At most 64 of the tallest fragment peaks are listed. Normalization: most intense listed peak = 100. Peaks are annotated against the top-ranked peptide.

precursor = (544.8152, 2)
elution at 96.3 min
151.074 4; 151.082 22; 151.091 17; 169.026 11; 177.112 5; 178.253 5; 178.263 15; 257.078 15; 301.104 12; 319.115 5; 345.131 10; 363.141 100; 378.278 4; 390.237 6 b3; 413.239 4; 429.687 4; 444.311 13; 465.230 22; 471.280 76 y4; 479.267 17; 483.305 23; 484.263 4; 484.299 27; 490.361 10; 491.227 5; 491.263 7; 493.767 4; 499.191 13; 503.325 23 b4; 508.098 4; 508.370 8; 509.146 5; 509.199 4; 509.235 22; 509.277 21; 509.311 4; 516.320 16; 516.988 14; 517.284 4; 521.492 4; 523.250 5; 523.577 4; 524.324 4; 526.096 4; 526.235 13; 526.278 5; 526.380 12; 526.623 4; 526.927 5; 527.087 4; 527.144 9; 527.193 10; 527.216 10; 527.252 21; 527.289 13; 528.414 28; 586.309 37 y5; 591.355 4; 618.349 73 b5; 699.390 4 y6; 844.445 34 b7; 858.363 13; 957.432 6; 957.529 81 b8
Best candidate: IYILDPELL [almost certain]
Elemental formula: C53H85N9O15
Calculated monoisotopic mass: 1087.6165 Da
Explained intensity: 34%
Cleavages seen: 5 of 8
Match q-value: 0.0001
Order not fixed by the main ion series: I1-I3, P6-E7

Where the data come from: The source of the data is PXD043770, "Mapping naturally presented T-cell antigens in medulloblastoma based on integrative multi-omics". The sample material stems from Homo sapiens. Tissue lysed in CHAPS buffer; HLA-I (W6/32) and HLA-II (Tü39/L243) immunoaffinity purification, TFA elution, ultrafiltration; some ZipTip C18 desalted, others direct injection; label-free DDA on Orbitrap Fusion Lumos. Recorded for this sample: material: brain tumor tissue; clinical group: medulloblastoma; extract: HLA class I immunoprecipitation (W6/32). The peptides were analyzed without enzymatic digestion. Instrument = Orbitrap Fusion Lumos; fragmentation = CID.